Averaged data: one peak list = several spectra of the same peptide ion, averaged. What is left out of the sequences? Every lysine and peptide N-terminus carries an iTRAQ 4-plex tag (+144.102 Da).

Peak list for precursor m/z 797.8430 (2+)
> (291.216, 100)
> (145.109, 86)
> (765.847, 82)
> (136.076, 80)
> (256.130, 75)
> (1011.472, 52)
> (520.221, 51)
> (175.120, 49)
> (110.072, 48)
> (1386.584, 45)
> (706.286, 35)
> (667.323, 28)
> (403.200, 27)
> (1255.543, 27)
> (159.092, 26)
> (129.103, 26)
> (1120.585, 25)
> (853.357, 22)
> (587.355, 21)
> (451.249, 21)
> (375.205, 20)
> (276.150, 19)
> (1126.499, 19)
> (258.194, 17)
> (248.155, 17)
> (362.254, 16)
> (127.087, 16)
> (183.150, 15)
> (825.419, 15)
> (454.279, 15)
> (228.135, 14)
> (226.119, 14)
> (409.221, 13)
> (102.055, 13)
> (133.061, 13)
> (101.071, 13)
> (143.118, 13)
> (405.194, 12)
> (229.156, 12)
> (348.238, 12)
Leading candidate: MEDGEFWM(+15.99)SFR 65%; alternatively MEDGEFW(+15.99)MSFR 30%
The doubt is over which residue is modified.
What each peak is (first sequence): E immonium (102.055), intact tag (145.109), W immonium (159.092), y1 (175.120), a1 (248.155), b1 (276.150), b2 (405.194), y3 (409.221), b3 (520.221), b5 (706.286), prec-CH4SO++ (765.847), y6-CH4SO (825.419), b6 (853.357), y8-CH4SO (1011.472), y9-CH4SO (1126.499), y10-CH4SO (1255.543)

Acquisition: Species: Plasmodium falciparum. MS2 fragmentation method: HCD.